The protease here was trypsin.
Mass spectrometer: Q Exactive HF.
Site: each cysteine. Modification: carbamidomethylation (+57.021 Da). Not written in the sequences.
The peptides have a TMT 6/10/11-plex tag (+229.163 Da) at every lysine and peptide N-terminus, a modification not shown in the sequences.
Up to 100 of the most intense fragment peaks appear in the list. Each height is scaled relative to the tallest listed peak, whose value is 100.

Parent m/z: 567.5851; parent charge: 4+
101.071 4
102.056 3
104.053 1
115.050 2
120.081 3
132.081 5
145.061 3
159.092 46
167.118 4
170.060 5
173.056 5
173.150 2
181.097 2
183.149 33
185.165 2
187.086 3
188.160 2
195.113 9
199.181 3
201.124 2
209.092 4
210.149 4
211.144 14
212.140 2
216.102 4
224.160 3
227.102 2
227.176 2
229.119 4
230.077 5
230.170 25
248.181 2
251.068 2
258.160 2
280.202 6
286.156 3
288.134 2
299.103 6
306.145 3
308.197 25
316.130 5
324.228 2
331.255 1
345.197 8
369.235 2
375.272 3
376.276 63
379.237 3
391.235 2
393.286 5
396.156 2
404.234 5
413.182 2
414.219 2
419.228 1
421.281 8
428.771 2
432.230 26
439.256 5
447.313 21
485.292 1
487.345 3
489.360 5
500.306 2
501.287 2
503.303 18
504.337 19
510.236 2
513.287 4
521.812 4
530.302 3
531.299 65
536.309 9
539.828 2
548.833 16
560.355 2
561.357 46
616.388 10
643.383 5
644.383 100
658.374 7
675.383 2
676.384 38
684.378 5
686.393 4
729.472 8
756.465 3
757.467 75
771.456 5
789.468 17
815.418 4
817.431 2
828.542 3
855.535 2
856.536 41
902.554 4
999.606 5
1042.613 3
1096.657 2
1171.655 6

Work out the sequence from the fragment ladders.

The precursor ion (m/z 567.5851, charge 4+) has a neutral mass of 2266.311 Da.

y ions, from the C-terminus, starting at water plus a proton (19.018):
y1 376.276: +357.258 = K(+229.16)
y2 447.313: +71.037 = A
y3 504.337: +57.024 = G
y4 561.357: +57.020 = G
y5 676.384: +115.027 = D
y6 789.468: +113.084 = L/I
y7 902.554: +113.086 = L/I
y8 999.606: +97.052 = P
y9 1096.657: +97.051 = P
MH+ minus the last y ion: 1170.66 = a gap of unknown composition

b ions read from the N-terminal end; the starting point is a proton (1.007):
b1 345.197: +344.190 = D with the terminal +229.16
b2 432.230: +87.033 = S
b3 531.299: +99.069 = V
b4 644.383: +113.084 = L/I
b5 757.467: +113.084 = L/I
b6 856.536: +99.069 = V
b7 1042.613: +186.077 = W
b8 1171.655: +129.042 = E

The peptide comes out as DSVLLVWEPPIIDGGAK, calculated mass 2266.298 Da. The ladders do not distinguish L from I.

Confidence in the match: 99%
Matched peaks: 644.383 b4, 757.467 b5, 531.299 b3, 376.276 y1, 561.357 y4, 159.092 W immonium, 856.536 b6, 676.384 y5, 183.149 int(PI-CO), 432.230 b2, 308.197 int(PPI), 230.170 cleaved tag, 447.313 y2, 504.337 y3, 503.303 a3, 789.468 y6, 548.833 y9++, 211.144 int(PI), 616.388 a4, 195.113 int(PP), 536.309 int(PPIID), 421.281 int(PPII), 345.197 b1, 729.472 a5, 658.374 y5-H2O, 1171.655 b8, 439.256 int(PIID), 230.077 int(DGG), 173.056 int(DG), 771.456 y6-H2O, 999.606 y8, 316.130 int(WE), 404.234 a2, 209.092 int(EP-H2O), 513.287 b3-H2O, 167.118 int(PP-CO), 902.554 y7, 229.119 int(ID), 1042.613 b7, 286.156 int(VW), 224.160 y2++, 145.061 int(DG-CO), 102.056 E immonium, 199.181 int(LL-CO), 828.542 a6, 324.228 int(PII), 539.828 y9-H2O++, 227.176 int(LL), 500.306 y8++, 1096.657 y9, 413.182 int(WEP), 288.134 int(WE-CO), 115.050 int(GG), 201.124 int(ID-CO), 258.160 int(VW-CO), 414.219 b2-H2O, 227.102 int(EP), 510.236 int(WEPP)